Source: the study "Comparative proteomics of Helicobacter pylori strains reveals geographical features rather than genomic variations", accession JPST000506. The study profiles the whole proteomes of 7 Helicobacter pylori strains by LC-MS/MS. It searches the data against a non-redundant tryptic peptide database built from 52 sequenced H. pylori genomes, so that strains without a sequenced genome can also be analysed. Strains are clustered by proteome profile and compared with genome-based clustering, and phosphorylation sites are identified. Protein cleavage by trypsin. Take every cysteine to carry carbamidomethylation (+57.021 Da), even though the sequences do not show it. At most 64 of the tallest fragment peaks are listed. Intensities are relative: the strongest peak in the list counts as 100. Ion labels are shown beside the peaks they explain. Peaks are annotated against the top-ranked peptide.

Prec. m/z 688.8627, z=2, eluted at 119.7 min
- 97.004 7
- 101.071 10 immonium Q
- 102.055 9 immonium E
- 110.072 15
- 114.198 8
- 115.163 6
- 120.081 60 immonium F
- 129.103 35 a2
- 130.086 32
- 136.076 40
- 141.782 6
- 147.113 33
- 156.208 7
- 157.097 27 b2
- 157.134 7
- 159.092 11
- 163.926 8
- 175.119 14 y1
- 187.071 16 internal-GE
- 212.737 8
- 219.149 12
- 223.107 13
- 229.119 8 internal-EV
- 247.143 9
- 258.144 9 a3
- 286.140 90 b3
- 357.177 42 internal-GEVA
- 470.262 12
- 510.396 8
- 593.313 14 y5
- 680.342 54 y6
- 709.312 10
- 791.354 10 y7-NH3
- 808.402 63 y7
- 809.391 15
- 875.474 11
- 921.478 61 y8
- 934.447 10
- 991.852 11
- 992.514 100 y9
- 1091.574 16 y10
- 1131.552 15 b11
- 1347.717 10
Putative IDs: {"VGEVALQSAEFAR": "very high"}
Modifications: none | Chemical formula: C60H97N17O20 | Calculated mass: 1375.7096 Da | Error: +0.9 ppm | Bond coverage: 9 of 12 | Measured neutral mass: 1375.711 Da